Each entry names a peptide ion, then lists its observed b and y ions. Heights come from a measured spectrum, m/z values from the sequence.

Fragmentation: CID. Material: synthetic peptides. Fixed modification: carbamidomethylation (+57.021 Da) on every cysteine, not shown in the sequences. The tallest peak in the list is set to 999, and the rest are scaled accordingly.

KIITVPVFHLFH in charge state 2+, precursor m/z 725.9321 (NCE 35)
242.186 10 b2
303.145 40 y2
355.270 40 b3
416.229 20 y3
448.742 30 y7++
456.318 30 b4
498.277 30 y8++
518.321 20 b9++
553.288 50 y4
555.386 350 b5
574.863 20 b10++
605.343 60 y10++
648.397 60 b11++
652.439 30 b6
661.885 80 y11++
700.357 60 y5
751.508 20 b7
799.425 20 y6
896.478 999 y7
898.576 50 b8
995.546 90 y8
1035.635 30 b9
1096.594 160 y9
1148.719 70 b10
1209.678 120 y10
1295.787 140 b11
1322.762 30 y11

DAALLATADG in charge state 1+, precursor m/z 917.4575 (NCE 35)
371.193 20 b4
484.277 50 b5
547.272 50 y6
555.314 170 b6
656.361 200 b7
660.356 30 y7
727.398 440 b8
731.393 20 y8
802.430 20 y9
842.425 999 b9

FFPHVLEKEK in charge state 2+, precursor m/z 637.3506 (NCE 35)
295.144 30 b2
392.197 30 b3
404.250 30 y3
441.756 30 y7++
490.282 549 y8++
499.777 20 b8++
529.256 20 b4
533.293 30 y4
563.816 50 y9++
628.324 999 b5
646.377 40 y5
741.408 10 b6
745.445 50 y6
870.451 40 b7
882.504 40 y7
979.557 180 y8
1126.625 20 y9
1127.588 20 b9

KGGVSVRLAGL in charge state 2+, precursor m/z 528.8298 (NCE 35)
186.124 20 b2
189.123 40 y2
215.126 10 b5++
243.145 30 b3
260.160 40 y3
314.711 20 y6++
342.214 100 b4
342.711 50 b7++
358.227 20 y7++
373.245 30 y4
399.253 70 b8++
407.761 20 y8++
429.246 50 b5
434.772 270 b9++
463.283 450 b10++
464.782 10 y10++
628.414 130 y6
684.415 50 b7
715.446 599 y7
797.499 70 b8
814.515 70 y8
868.536 20 b9
871.536 200 y9
925.558 30 b10
928.557 999 y10

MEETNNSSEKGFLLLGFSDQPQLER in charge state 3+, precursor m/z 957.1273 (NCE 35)
304.162 50 y2
390.133 40 b3
417.246 80 y3
443.225 20 y7++
486.741 40 y8++
491.181 30 b4
545.304 80 y4
560.275 100 y9++
575.738 40 b10++
588.786 60 y10++
604.248 20 b11++
605.224 40 b5
642.357 999 y5
645.328 140 y11++
701.870 60 y12++
719.266 100 b6
734.325 110 b13++
758.412 90 y13++
770.416 420 y6
790.867 170 b14++
806.299 90 b7
847.409 360 b15++
860.457 130 y15++
875.919 150 b16++
885.442 490 y7
893.331 300 b8
924.504 240 y16++
949.454 100 b17++
972.474 480 y8
989.026 60 y17++
992.970 260 b18++
1022.373 70 b9
1032.542 110 y18++
1050.483 270 b19++
1076.058 70 y19++
1114.512 709 b20++
1119.543 330 y9
1133.079 70 y20++
1150.468 80 b10
1163.039 50 b21++
1176.564 809 y10
1190.101 150 y21++
1207.490 130 b11
1227.068 50 b22++
1240.624 110 y22++
1283.610 140 b23++
1289.648 200 y11
1305.146 100 y23++
1348.131 60 b24++
1354.558 40 b12
1369.667 30 y24++
1402.733 40 y12
1467.642 60 b13
1515.817 40 y13
1580.726 30 b14
1693.810 40 b15
1750.832 10 b16